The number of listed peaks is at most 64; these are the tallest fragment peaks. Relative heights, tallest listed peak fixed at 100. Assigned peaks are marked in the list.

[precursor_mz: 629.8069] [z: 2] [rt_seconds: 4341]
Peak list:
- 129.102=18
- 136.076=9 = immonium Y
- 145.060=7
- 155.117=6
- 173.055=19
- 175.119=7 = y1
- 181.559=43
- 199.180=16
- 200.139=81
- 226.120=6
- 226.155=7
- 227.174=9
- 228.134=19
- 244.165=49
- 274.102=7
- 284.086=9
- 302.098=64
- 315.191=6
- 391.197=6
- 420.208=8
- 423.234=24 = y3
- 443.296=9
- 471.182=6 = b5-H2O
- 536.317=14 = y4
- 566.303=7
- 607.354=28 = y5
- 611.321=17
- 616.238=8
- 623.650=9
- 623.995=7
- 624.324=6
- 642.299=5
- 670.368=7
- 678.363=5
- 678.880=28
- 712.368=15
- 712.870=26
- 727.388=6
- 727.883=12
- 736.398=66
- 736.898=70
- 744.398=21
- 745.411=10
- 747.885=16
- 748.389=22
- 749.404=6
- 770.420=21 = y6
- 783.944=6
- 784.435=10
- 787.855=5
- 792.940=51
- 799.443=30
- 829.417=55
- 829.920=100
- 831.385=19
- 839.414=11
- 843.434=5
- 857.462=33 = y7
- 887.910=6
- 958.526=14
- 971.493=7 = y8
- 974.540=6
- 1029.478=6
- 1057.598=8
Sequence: EGTNSYAITFR [high]
Chemical formula: C55H83N15O19
Monoisotopic mass: 1257.5990 Da
Intensity explained: 12%
Cleavages seen: 7 of 10
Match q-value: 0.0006
Species: Mus musculus
Observed mass: 1257.599 Da

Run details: Species: Mus musculus. Sample conditions: strain: immortalized bone-marrow-derived macrophages (iBMDM); material: cells; genotype: AOAH knockout; treatment: Pam3CSK4 priming then transfected Kdo2-lipid A (double stimulation); time: 6 h priming then 24 h transfection. Digestion enzyme: trypsin. The mass spectrometer used was LTQ Orbitrap Elite, with HCD as the fragmentation method.